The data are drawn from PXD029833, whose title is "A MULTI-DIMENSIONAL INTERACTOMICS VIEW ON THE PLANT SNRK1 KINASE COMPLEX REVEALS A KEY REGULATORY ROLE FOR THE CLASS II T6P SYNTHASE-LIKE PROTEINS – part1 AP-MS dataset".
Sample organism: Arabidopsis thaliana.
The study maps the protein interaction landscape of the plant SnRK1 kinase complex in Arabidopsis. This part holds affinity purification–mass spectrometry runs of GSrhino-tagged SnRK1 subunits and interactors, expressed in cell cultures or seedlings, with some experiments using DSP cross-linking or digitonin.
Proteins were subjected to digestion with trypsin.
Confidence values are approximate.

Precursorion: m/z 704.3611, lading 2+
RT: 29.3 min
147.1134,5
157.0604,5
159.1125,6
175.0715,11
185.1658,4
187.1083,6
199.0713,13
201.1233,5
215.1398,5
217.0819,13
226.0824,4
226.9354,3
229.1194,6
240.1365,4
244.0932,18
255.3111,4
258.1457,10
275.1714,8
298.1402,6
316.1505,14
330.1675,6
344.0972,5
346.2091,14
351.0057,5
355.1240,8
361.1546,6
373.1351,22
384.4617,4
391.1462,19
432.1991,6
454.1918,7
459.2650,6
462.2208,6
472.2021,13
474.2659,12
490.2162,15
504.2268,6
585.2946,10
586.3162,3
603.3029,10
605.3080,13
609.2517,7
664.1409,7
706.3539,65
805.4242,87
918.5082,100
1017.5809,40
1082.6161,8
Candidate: SSSEVLVTMQAQK (99%)
Molecular formula: C58H102N16O22S; Mass error: +0.1 ppm; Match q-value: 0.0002; Protein match: Vesicle-associated protein 1-2 (PVA12, Q9SHC8); Organism: Arabidopsis thaliana; Observed mass: 1406.708 Da
Annotation: 147.1134 y1; 275.1714 y2; 346.2091 y3; 474.2659 y4; 605.3080 y5; 706.3539 y6; 805.4242 y7; 918.5082 y8; 1017.5809 y9; 175.0715 b2; 391.1462 b4; 490.2162 b5; 603.3029 b6; 258.1457 y2-NH3; 157.0604 b2-H2O; 244.0932 b3-H2O; 373.1351 b4-H2O; 472.2021 b5-H2O; 462.2208 a5; 199.0713 SE-H2O internal; 201.1233 VT internal; 217.0819 SE internal; 229.1194 EV internal; 298.1402 SEV-H2O internal; 316.1505 SEV internal; 361.1546 TMQ internal